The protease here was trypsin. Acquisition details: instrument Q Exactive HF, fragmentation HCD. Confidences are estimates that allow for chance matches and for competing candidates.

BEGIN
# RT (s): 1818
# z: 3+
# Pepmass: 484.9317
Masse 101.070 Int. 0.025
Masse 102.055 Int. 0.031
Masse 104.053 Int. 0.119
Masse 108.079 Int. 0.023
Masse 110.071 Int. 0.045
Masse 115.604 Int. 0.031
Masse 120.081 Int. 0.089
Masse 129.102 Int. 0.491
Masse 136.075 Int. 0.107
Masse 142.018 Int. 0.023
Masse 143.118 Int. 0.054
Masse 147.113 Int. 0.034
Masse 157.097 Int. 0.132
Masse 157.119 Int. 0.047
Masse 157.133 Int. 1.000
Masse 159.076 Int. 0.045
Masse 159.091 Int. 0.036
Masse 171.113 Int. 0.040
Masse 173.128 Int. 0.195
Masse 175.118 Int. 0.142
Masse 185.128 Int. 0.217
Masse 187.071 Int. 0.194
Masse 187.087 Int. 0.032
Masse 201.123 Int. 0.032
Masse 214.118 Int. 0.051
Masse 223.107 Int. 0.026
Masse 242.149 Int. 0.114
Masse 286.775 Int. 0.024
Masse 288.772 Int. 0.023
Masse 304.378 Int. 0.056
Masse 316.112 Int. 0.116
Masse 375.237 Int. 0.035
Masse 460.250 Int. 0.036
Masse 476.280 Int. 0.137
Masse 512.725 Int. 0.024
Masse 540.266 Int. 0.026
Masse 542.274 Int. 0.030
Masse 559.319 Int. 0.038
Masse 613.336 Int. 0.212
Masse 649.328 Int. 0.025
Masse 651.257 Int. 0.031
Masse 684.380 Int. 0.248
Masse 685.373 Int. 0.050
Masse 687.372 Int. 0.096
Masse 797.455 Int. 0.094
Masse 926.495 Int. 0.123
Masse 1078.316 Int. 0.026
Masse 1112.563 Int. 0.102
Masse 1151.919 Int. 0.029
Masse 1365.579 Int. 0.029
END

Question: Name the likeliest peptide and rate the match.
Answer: AIGVGEELAHTSLR, 0.99

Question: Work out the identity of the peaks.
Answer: {"y1": 175.118, "y3": 375.237, "y4": 476.280, "y5": 613.336, "y6": 684.380, "y7": 797.455, "y8": 926.495, "y10": 1112.563, "b2": 185.128, "b3": 242.149, "a2": 157.133, "internal GV-CO": 129.102, "internal IG-CO": 143.118, "internal GV": 157.097, "internal GE-CO": 159.076, "internal IG": 171.113, "internal SL-CO": 173.128, "internal GE": 187.071, "internal SL": 201.123, "internal GVG": 214.118, "internal GEE": 316.112, "E immonium": 102.055, "H immonium": 110.071}

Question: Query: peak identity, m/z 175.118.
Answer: mz=175.118; ion=y1; description=the last residue (R), charge 1+